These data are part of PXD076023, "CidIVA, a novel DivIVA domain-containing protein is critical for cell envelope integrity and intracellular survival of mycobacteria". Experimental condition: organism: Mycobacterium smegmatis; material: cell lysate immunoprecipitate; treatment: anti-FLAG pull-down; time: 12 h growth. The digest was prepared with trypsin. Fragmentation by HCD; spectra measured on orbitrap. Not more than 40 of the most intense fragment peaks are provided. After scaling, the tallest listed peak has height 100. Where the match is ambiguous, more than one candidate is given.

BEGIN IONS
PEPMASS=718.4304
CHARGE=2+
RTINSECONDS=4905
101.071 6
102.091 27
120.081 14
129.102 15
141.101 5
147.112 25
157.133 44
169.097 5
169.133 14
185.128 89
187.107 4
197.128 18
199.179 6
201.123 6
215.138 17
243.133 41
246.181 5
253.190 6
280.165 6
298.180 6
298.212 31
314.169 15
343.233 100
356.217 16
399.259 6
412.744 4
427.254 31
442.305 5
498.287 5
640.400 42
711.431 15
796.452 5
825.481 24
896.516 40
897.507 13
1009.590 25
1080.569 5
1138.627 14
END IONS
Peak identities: 147.112 -> y1 +K, 246.181 -> y2 +V, 343.233 -> y3 +P, 442.305 -> y4 +V, 640.400 -> y6 +PT, 711.431 -> y7 +A, 825.481 -> y8 +N, 896.516 -> y9 +A, 185.128 -> b2 +AL, 298.212 -> b3 +L, 427.254 -> b4 +E, 796.452 -> b8, 129.102 -> y1-18, 157.133 -> a2, 399.259 -> a4, 141.101 -> internal AP-28, 169.097 -> internal AP, 169.133 -> internal VP-28, 197.128 -> internal VP, 201.123 -> internal TV, 215.138 -> internal LE-28, 243.133 -> internal LE, 314.169 -> internal ELA, 356.217 -> internal LLE
ID: ALLELANAPTVPVK
Match confidence: almost certain
Mods: none | Theoretical neutral mass: 1434.8446 Da | Matched intensity: 81% | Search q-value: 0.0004 | Observed mass: 1434.846 Da | Order taken from the database: A1-L2, P9-T10